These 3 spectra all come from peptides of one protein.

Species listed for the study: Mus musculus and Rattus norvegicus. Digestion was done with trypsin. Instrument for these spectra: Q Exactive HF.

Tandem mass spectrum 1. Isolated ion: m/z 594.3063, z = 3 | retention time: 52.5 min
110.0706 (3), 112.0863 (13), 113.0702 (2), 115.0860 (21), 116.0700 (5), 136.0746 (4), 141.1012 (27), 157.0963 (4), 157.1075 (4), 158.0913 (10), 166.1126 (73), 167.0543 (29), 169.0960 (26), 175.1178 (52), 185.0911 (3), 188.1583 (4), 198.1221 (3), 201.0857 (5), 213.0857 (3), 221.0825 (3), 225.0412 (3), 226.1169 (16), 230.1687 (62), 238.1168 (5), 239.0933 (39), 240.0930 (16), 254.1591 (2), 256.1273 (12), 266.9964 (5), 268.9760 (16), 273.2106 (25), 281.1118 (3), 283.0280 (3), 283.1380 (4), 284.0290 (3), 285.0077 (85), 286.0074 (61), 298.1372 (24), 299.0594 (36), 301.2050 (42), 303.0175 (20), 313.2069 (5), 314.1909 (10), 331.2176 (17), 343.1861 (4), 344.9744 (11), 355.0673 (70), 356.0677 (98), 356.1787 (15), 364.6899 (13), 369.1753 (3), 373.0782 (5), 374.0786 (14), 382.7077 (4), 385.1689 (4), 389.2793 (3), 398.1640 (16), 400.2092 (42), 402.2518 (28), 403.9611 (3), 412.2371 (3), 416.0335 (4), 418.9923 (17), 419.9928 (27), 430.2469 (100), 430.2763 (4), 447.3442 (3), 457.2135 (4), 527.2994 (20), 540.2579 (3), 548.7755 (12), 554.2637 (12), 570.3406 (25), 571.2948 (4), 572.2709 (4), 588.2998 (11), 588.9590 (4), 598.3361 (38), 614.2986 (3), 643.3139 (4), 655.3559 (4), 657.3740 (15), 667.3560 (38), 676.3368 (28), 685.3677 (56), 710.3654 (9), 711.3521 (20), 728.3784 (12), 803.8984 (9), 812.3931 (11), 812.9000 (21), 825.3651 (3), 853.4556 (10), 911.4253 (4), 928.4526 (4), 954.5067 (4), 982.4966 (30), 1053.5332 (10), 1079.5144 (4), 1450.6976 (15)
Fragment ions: 175.1178: y1 +R; 331.2176: y2 +R; 166.1126: y2 2+; 728.3784: y6; 364.6899: y6 2+; 400.2092: y7 2+ +A; 928.4526: y8 +E; 548.7755: y10 2+ +PA; 676.3368: y13 2+ +PAS; 301.2050: b1 +(tmt)-A; 430.2469: b2 +E; 527.2994: b3 +P; 598.3361: b4 +A; 685.3677: b5 +S; 853.4556: b7 +PA; 982.4966: b8 +E; 1053.5332: b9 +A; 1450.6976: b13; 803.8984: b14 2+ +R; 157.1075: y1-H2O; 158.0913: y1-NH3; 313.2069: y2-H2O; 314.1909: y2-NH3; 614.2986: y5-NH3; 710.3654: y6-H2O; 711.3521: y6-NH3; 356.1787: y6-NH3 2+; 911.4253: y8-NH3; 1079.5144: y10-NH3; 540.2579: y10-NH3 2+; 412.2371: b2-H2O; 667.3560: b5-H2O; 273.2106: a1; 402.2518: a2; 570.3406: a4; 657.3740: a5; 954.5067: a8; 588.2998: precursor-H2O 3+; 141.1012: int. PA-CO; 157.0963: int. SP-CO; 169.0960: int. PA; 185.0911: int. SP; 198.1221: int. PQ-CO; 201.0857: int. AE; 226.1169: int. PQ; 238.1168: int. PAS-H2O; 256.1273: int. PAS; 283.1380: int. PQG; 298.1372: int. EPA; 369.1753: int. PAEA; 385.1689: int. EPAS; 398.1640: int. PQGD; 457.2135: int. QGDR; 554.2637: int. PQGDR; 112.0863: imm. R-NH3; 230.1687: whole tag
Leading candidate: (tmt)-AEPASPAEAPQGDRR
Conf.: 99%

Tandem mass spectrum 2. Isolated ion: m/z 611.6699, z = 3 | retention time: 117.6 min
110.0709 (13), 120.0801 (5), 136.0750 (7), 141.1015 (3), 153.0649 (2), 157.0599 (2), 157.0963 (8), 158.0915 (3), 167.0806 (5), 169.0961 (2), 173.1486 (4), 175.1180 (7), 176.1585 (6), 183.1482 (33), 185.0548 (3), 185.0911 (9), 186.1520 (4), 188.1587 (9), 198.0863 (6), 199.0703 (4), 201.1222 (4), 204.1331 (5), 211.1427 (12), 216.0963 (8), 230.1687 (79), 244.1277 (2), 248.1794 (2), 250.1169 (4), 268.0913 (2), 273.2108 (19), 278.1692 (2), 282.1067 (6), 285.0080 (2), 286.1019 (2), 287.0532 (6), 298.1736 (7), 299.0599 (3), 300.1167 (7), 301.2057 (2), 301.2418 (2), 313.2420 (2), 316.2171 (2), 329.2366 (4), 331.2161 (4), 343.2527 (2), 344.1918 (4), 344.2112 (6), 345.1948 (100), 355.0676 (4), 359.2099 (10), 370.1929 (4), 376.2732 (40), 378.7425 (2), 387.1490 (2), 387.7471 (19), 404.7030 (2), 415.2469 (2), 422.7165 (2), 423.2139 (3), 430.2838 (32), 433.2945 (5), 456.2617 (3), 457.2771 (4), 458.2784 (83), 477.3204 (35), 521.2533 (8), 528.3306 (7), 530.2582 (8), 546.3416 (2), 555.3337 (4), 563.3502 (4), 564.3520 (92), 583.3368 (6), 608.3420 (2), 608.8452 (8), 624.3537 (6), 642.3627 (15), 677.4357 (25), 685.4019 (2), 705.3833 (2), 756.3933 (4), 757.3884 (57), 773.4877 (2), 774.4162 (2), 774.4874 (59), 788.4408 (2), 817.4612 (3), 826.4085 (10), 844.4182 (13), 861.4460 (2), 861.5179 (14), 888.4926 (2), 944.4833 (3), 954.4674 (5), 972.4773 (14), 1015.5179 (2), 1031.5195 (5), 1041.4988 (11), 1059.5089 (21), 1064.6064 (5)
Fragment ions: 376.2732: y1 +K(tmt); 477.3204: y2 +T; 564.3520: y3 +S; 677.4357: y4 +I; 774.4874: y5 +P; 387.7471: y5 2+; 861.5179: y6 +S; 345.1948: b1 +(tmt)-D; 458.2784: b2 +I; 555.3337: b3 +P; 642.3627: b4 +S; 757.3884: b5 +D; 844.4182: b6 +S; 972.4773: b7 +Q; 1059.5089: b8 +S; 546.3416: y3-H2O; 378.7425: y5-H2O 2+; 624.3537: b4-H2O; 826.4085: b6-H2O; 954.4674: b7-H2O; 1041.4988: b8-H2O; 430.2838: a2; 944.4833: a7; 1031.5195: a8; 157.0963: int. PS-CO; 167.0806: int. PS-H2O; 183.1482: int. IP-CO; 185.0911: int. PS; 198.0863: int. SQ-H2O; 201.1222: int. IS; 211.1427: int. IP; 216.0963: int. SQ; 282.1067: int. PSD-H2O; 298.1736: int. IPS; 300.1167: int. PSD; 387.1490: int. PSDS; 230.1687: whole tag
Leading candidate: (tmt)-DIPSDSQSPISTK(tmt)
Conf.: 99%

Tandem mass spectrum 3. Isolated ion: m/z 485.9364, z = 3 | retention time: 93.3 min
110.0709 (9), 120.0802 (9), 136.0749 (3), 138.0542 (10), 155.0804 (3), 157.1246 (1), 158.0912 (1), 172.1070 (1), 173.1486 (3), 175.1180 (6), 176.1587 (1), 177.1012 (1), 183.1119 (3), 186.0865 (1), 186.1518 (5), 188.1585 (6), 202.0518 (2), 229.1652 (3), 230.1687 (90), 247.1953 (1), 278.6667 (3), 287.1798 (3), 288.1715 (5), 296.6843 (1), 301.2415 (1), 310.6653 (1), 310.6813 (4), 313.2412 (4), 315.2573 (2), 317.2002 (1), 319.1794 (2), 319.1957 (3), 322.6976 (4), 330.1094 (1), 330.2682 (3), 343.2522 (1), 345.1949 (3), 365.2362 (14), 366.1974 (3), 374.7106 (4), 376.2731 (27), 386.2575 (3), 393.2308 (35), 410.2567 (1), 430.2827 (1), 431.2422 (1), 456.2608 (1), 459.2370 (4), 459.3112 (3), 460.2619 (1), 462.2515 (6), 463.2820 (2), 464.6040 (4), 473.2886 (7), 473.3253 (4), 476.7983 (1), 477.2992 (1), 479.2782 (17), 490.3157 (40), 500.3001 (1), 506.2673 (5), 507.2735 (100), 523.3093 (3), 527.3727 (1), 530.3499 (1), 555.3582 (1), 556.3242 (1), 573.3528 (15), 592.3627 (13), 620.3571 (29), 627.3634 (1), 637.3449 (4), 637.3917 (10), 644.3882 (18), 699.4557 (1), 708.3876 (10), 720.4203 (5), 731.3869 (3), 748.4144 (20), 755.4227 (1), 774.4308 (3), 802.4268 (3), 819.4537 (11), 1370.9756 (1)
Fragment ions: 376.2731: y1 +K(tmt); 490.3157: y2 +N; 637.3449: y3 +M(ox); 319.1794: y3 2+; 708.3876: y4 +A; 393.2308: b1 +(tmt)-Y; 507.2735: b2 +N; 620.3571: b3 +L; 748.4144: b4 +Q; 819.4537: b5 +A; 473.2886: y2-NH3; 573.3528: y3-CH4SO; 287.1798: y3-CH4SO 2+; 310.6653: y3-NH3 2+; 644.3882: y4-CH4SO; 731.3869: b4-NH3; 802.4268: b5-NH3; 365.2362: a1; 479.2782: a2; 592.3627: a3; 720.4203: a4; 464.6040: precursor-CH4SO 3+; 136.0749: imm. Y; 230.1687: whole tag
Leading candidate: (tmt)-YNLQAM(ox)NK(tmt)
Conf.: 99%

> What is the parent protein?
Myb-binding protein 1A (Mybbp1a, O35821, Rattus norvegicus).

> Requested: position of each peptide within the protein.
AEPASPAEAPQGDRR (10-24), YNLQAMNK (117-124), DIPSDSQSPISTK (1159-1171).

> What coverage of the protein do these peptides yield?
Coverage by residue: 36 of 1344 (3%).